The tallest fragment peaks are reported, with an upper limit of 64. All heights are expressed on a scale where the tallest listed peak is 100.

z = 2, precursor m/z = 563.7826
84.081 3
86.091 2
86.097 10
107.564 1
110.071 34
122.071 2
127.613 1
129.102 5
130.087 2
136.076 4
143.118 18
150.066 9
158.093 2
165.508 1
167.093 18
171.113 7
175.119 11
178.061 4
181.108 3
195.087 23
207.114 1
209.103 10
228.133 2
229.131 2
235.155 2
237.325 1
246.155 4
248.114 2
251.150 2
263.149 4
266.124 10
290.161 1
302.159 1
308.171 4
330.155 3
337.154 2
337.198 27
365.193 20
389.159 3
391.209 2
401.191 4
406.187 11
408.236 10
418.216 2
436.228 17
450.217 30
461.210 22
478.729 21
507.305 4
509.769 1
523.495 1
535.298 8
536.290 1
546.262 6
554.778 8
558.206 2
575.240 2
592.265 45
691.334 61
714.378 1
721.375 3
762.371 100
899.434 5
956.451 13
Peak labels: 175.119 y1 | 246.155 y2 | 406.187 y3 | 592.265 y4 | 691.334 y5 | 762.371 y6 | 899.434 y7 | 450.217 y7^2 | 956.451 y8 | 478.729 y8^2 | 171.113 b2 | 228.133 b3 | 365.193 b4 | 436.228 b5 | 535.298 b6 | 721.375 b7 | 158.093 y1-17 | 229.131 y2-17 | 389.159 y3-17 | 575.240 y4-17 | 418.216 b5-18 | 143.118 a2 | 337.198 a4 | 408.236 a5 | 507.305 a6 | 554.778 precursor-18^2 | 167.093 int(GH-28) | 181.108 int(HA-28) | 195.087 int(GH) | 209.103 int(HA) | 266.124 int(GHA) | 308.171 int(LGH) | 86.097 L/I immonium | 110.071 H immonium
Candidate sequences:
* GLGHAVWC[+57.0215]AR, probability 99%
PTMs: carbamidomethylation on C8; Chemical formula: C49H75N17O12S; Monoisotopic mass: 1125.5502 Da; Explained intensity: 85%; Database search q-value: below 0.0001; From protein: UTP--glucose-1-phosphate uridylyltransferase (BATR1942_15735, A0ABM5M1Q4); Precursor neutral mass: 1125.551 Da; Residues whose order the peaks leave open: G1-L2

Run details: In terms of species, the sample is from Bacillus atrophaeus ATCC 9372. Sample conditions: strain: ATCC 9372; material: spores; extract: SDS-PAGE single band, trypsin digest. For digestion, trypsin was used. Source instrument: Q Exactive HF.